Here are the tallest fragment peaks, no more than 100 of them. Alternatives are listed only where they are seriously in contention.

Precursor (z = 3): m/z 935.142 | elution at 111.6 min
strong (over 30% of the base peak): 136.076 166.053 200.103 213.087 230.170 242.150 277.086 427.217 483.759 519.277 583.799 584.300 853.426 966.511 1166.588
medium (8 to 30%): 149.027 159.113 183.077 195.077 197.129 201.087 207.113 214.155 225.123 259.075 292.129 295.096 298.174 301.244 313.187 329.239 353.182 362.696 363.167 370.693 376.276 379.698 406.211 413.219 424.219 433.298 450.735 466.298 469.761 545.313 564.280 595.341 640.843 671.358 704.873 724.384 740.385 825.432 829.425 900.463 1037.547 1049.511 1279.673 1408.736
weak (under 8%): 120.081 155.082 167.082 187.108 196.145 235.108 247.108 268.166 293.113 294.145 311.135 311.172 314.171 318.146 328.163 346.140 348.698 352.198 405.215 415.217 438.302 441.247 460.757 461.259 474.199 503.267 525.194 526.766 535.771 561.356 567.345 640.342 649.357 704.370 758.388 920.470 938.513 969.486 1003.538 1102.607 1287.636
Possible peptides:
1. [+229.1629]-VHEEEIAELQAQIQYAQISVEM[+15.9949] - 0.99
Modifications: a TMT 6/10/11-plex tag on the N-terminus and oxidation on M22 | Monoisotopic mass: 2802.3949 Da | Share of listed intensity explained: 64% | Source protein: Neurofilament light polypeptide (Nefl, P08551) | Species: Mus musculus | Order taken from the database: A11-V20
Annotation:
166.053	y1+
295.096	y2+
329.239	b1+
466.298	b2+
595.341	b3+
298.174	b3++
724.384	b4+
362.696	b4++
853.426	b5+
427.217	b5++
966.511	b6+
483.759	b6++
1037.547	b7+
519.277	b7++
1166.588	b8+
583.799	b8++
1279.673	b9+
640.342	b9++
704.370	b10++
277.086	y2-H2O+
301.244	a1+
438.302	a2+
567.345	a3+
825.432	a5+
938.513	a6+
159.113	internal SV-CO
183.077	internal AE-H2O
187.108	internal SV
200.103	internal QA
201.087	internal AE
207.113	internal YA-CO
214.155	internal LQ-CO
235.108	internal YA
242.150	internal LQ
292.129	internal QY
313.187	internal LQA
314.171	internal EIA
328.163	internal QAQ
363.167	internal QYA
405.215	internal IQY
441.247	internal LQAQ
525.194	internal HEEE
136.076	immonium Y
230.170	tag ion
584.300	b8++ isotope
704.873	b10++ isotope

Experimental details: The sample originates from Mus musculus. Conditions of this sample: material: spinal cord, Triton X-100 insoluble fraction; extract: 0.5% Triton X-100 insoluble fraction. The proteins underwent trypsin digestion. What were the spectra measured on? Orbitrap Fusion Lumos.